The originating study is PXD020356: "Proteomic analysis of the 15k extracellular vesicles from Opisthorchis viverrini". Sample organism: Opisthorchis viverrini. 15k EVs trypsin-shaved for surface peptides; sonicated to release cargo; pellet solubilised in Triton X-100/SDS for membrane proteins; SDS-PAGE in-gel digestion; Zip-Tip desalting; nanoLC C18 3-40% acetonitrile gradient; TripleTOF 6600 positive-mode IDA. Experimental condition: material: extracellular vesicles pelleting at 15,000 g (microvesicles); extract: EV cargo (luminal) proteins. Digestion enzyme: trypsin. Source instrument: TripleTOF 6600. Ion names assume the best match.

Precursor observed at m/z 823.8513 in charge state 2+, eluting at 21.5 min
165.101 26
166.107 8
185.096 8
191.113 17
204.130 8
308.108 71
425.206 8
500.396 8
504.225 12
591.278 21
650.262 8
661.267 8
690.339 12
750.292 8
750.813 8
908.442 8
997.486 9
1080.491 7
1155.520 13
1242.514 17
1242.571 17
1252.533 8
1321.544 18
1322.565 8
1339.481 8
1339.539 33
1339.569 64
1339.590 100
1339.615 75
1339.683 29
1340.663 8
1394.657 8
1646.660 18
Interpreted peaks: y2 204.13 | b2 308.11 | y7 591.28 | b6 650.26 | y8 690.34 | y11-H2O 1080.49 | y12 1155.52 | y14-NH3 1322.57 | y14 1339.59
Sequence: FC[Carbamidomethyl]PSGTC[Carbamidomethyl]FVSGGADGK
Estimated probability: 90%
Competing matches: none
Modified residues: carbamidomethylation on C2 and carbamidomethylation on C7
Elemental formula: C69H103N19O24S2
Precursor error: +1.0 ppm
Explained intensity: 36%
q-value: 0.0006
Observed mass: 1645.688 Da
Residues whose order the peaks leave open: F1-C2, P3-S4, G5-T6, C7-F8, S10-D14, G15-K16